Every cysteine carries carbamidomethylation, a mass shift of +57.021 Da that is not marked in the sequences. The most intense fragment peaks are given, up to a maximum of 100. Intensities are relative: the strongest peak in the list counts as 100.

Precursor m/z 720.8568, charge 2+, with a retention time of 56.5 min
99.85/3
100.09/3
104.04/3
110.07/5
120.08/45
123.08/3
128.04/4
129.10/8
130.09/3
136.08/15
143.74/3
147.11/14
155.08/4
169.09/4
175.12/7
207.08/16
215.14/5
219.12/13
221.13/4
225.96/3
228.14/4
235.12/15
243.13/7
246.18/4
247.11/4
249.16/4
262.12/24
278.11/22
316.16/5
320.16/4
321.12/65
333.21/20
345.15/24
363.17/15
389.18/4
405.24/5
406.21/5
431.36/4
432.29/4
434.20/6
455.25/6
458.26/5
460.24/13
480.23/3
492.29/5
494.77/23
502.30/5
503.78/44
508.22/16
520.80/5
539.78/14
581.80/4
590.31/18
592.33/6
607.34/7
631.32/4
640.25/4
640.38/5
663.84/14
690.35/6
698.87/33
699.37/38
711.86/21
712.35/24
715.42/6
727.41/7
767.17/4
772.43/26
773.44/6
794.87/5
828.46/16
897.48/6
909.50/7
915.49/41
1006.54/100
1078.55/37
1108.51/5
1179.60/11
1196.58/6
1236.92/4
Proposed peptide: (+43.01)-AFTYSTSHAVSVK [high]
Calculated monoisotopic mass: 1439.7045 Da
Error: -3.8 ppm
Bonds covered: 11 of 12
Protein: Zinc finger protein 121 (ZNF121, P58317)
Organism: Homo sapiens
Measured neutral mass: 1439.699 Da
Annotation:
ion	m/z
F immonium	120.08
y9	915.49
y10	1078.55
p-NH3^2	712.35
b3-H2O	345.15
b2	262.12
p-H2O^2	711.86
y3	333.21
y11^2	590.31
b4-H2O	508.22
y8	828.46
Y immonium	136.08
b3	363.17
y10^2	539.78
y12^2	663.84
y1	147.11
y11	1179.60
y1-H2O	129.10
y7	727.41
y9-H2O	897.48
H immonium	110.07
y6	640.38
b10	1108.51
y2	246.18
y4	432.29
y1-NH3	130.09

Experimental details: Organism of origin: Homo sapiens. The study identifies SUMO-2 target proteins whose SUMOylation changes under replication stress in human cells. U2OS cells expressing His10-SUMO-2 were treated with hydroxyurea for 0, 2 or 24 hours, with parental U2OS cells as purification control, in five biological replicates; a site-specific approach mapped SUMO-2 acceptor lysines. The sample: strain: U2OS; extract: His10-SUMO-2 conjugate purification (denaturing). enzyme=trypsin. Fragmentation used: HCD.